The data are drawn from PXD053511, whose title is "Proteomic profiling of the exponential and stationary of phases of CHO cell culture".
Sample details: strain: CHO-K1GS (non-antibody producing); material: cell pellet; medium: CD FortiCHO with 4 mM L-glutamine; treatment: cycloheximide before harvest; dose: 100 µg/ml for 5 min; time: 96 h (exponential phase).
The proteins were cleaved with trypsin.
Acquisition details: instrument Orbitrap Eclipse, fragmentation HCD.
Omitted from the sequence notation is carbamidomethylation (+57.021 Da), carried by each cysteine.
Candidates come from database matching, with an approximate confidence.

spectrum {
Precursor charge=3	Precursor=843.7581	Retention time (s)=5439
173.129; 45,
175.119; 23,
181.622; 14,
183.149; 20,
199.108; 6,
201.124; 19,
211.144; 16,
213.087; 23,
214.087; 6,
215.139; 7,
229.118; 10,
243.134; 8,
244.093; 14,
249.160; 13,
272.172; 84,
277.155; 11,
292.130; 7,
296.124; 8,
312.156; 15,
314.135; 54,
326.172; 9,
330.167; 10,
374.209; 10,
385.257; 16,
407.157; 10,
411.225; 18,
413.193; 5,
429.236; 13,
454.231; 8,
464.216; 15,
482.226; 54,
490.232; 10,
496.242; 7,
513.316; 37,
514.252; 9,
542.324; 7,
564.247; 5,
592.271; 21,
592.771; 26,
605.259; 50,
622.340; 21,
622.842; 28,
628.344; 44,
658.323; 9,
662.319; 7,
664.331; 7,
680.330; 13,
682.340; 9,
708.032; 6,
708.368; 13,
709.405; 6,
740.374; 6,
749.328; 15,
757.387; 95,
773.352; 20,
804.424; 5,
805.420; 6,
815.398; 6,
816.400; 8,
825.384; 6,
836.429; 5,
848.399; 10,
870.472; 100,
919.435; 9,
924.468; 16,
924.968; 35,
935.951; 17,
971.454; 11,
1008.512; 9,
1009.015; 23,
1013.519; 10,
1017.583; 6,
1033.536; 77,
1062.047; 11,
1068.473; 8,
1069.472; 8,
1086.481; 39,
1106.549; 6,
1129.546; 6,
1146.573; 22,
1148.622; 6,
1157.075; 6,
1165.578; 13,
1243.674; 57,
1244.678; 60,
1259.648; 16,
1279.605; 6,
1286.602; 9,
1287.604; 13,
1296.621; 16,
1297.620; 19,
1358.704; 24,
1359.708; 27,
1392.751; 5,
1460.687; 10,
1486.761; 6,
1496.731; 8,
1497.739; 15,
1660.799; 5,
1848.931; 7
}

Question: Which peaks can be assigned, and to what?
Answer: 175.12 is y1 | 272.17 is y2 | 385.26 is y3 | 513.32 is y4 | 628.34 is y5 | 757.39 is y6 | 870.47 is y7 | 1033.54 is y8 | 1243.67 is y10 | 622.34 is y10(2+) | 1358.70 is y11 | 1486.76 is y12 | 924.47 is y15(2+) | 1008.51 is y17(2+) | 201.12 is b2 | 514.25 is b5 | 682.34 is b7 | 1286.60 is b12 | 1496.73 is b14 | 496.24 is b5-H2O | 664.33 is b7-H2O | 173.13 is a2 | 296.12 is internal PDT-H2O | 314.14 is internal PDT | 326.17 is internal IPD | 374.21 is internal PLY | 407.16 is internal YQD | 454.23 is internal QDPL | 482.23 is internal PDTPA | 490.23 is internal PTYQ | 605.26 is internal PTYQD | 658.32 is internal PAPTYQ | 622.84 is y10(2+) 13C | 1244.68 is y10 13C | 1287.60 is b12 13C | 1359.71 is y11 13C

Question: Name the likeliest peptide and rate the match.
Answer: SIPDTPAPTYQDPLYLEDQIPR
Confidence: almost certain, 99%
Probably mixed in: DITVILNAVNAECQK, charge 2, m/z 844.44; its peaks: 229.12 is b2 | 330.17 is b3 | 429.24 is b4 | 542.32 is b5 | 564.25 is y4 | 749.33 is y6 | 848.40 is y7 | 919.44 is y8 | 1259.65 is y11